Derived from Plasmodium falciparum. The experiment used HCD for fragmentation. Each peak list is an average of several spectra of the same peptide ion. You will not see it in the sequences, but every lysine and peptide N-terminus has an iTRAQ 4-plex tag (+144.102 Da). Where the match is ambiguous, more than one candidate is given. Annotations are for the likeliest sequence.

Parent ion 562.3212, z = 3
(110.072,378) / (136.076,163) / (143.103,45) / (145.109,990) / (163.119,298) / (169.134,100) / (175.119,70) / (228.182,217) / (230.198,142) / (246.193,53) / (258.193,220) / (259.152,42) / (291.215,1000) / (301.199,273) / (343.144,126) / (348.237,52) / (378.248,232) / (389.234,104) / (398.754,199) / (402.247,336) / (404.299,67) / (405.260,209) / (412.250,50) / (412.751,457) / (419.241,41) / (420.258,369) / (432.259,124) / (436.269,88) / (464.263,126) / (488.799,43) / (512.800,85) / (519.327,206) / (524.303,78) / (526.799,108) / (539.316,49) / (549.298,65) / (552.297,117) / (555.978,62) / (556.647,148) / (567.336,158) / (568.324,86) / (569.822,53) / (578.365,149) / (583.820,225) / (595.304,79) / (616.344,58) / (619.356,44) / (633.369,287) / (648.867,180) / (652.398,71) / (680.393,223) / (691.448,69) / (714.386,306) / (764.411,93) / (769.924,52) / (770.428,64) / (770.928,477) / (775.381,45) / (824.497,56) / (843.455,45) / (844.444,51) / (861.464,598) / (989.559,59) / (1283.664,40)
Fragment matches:
136.076 → imm(Y)
145.109 → cleaved tag
230.198 → a1
258.193 → b1
291.215 → y1
343.144 → int. PMN
389.234 → b2
402.247 → y2-H2O
412.751 → b4++
420.258 → y2
436.269 → int. YK
519.327 → y3
524.303 → a3
526.799 → b6++
552.297 → b3
556.647 → p-NH3+++
567.336 → y7++
583.820 → b7++
616.344 → y4-NH3
633.369 → y4
648.867 → y8++
714.386 → y9++
764.411 → y5
824.497 → b4
843.455 → y6-H2O
844.444 → y6-NH3
861.464 → y6
What it could be: {"LMYKPMNVEK": 0.99}
PTMs: only the fixed ones | Chemical formula: C68[13C]9H129N16[15N]3O18S2 | Calculated monoisotopic mass: 1683.9417 Da